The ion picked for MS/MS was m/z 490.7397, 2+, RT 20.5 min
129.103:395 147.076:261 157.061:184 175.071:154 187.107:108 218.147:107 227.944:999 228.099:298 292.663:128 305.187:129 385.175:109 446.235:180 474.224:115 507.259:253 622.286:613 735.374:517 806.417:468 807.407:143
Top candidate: SSALDTC(+57.02)VK [0.99]
Monoisotopic mass: 979.4644 Da
Error: +0.4 ppm
Explained intensity: 63%
Backbone bonds with an ion: 4 of 8
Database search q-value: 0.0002
Neutral mass: 979.465 Da
Interpreted peaks:
129.103,y1-H2O+
147.076,a2+
157.061,b2-H2O+
175.071,b2+
228.099,b3-H2O+
474.224,b5+
507.259,y4+
622.286,y5+
735.374,y6+
806.417,y7+

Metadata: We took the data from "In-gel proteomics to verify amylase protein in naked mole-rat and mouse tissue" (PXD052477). Species in the dataset: Mus musculus and Heterocephalus glaber. Protein digestion was performed with trypsin. Acquired on Orbitrap Exploris 480 with HCD.